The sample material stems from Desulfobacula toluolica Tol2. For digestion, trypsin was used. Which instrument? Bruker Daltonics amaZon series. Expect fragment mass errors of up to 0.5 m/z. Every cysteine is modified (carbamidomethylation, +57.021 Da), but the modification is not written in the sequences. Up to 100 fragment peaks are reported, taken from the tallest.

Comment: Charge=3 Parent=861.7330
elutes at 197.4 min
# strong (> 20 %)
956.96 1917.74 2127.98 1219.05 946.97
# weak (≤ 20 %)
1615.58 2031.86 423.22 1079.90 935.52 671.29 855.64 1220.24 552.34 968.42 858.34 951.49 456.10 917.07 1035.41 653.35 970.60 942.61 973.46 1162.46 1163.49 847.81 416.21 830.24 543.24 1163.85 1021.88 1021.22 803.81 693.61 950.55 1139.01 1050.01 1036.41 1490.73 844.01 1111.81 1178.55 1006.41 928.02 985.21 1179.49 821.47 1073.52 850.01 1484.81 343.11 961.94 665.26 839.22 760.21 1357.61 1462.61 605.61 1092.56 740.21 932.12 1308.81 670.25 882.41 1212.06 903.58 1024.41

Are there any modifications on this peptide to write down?
Nope.

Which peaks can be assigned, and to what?
ion	m/z
b(3)	343.11
y(3)	423.22
b(4)	456.10
b(5)	543.24
y(4)	552.34
b(6)-H2O	653.35
y(5)	665.26
b(6)	671.29
y(7)	821.47
precursor-H2O³⁺	855.64
y(8)	935.52
y(16)²⁺	956.96
b(9)	968.42
y(17)²⁺	1021.22
b(20)²⁺	1162.46
y(20)²⁺	1178.55
b(21)²⁺	1219.05
b(12)-H2O	1357.61
y(13)	1615.58
b(18)	2031.86
y(18)	2127.98

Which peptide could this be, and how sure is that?
1. DINLSQPAEFMELCNGVLEYIK, 0.99

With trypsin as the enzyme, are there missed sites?
None were missed.

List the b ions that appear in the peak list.
b3, b4, b5, b6, b9, b18, b20 and b21.

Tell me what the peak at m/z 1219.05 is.
The m/z 1219.05 peak is b(21)²⁺, meaning the first 21 residues (DINLSQPAEFMELCNGVLEYI), charge 2+.

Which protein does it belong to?
BamB1: aldehyde:ferredoxin oxidoreductase (bamB1, K0N372), residues 208 to 229.